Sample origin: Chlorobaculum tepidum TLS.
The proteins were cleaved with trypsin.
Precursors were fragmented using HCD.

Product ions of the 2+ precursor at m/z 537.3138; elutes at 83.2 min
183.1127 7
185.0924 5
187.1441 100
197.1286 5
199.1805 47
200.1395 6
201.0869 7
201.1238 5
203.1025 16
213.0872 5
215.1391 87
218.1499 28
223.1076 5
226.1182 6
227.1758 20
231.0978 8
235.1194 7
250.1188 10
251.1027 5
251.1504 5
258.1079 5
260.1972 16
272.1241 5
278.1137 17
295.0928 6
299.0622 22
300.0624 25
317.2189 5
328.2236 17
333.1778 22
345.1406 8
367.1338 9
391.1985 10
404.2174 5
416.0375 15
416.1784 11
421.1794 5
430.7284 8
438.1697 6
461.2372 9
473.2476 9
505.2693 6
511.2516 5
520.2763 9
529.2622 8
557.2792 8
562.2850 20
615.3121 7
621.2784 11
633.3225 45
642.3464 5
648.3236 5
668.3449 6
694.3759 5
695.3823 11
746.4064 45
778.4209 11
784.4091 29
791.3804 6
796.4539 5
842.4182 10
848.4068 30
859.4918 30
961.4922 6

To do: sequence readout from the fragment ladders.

Neutral precursor mass: 1072.613 Da, from m/z 537.3138 at charge 2+.

y-ion ladder, read starting at the C-terminus, from H2O plus a proton (19.018):
y2 218.1499: +199.1321 = a gap that could be A + K
y3 333.1778: +115.0279 = maybe D
y4 404.2174: +71.0396 = A
y5 461.2372: +57.0198 = G
y6 562.2850: +101.0478 = T
y7 633.3225: +71.0375 = A
y8 746.4064: +113.0839 = L/I
y9 859.4918: +113.0854 = L/I
From the final y ion to the whole peptide (MH+): 214.13 = a gap that could be L/I + T

From a start of one proton (1.007), the b ions read from the N-terminal end:
b2 215.1391: +214.1318 = a gap that could be L/I + T
b3 328.2236: +113.0845 = L/I

Putting the steps together: [214.1318 Da]LLATGA[115.0279 Da][199.1321 Da]. This is not a full sequence. Mass does not tell L from I, so L stands for either.

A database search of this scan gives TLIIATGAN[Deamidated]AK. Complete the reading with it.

TL weighs 214.132, for the gap of 214.1318.
N[Deamidated] weighs 115.027, for the gap of 115.0279.
AK weighs 199.132, for the gap of 199.1321.
The whole peptide comes to 1072.613 Da, against 1072.613 measured.

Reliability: 0.99
Assigned peaks:
a2	187.1441
b2-H2O	197.1286
int LI-CO	199.1805
y2-H2O	200.1395
y2-NH3	201.1238
b2	215.1391
y2	218.1499
int LI	227.1758
int AN[Deamidated]A	258.1079
b3	328.2236
y3	333.1778
int TGAN[Deamidated]	345.1406
y4	404.2174
y5	461.2372
y6	562.2850
y7-H2O	615.3121
y7	633.3225
y8	746.4064
y9	859.4918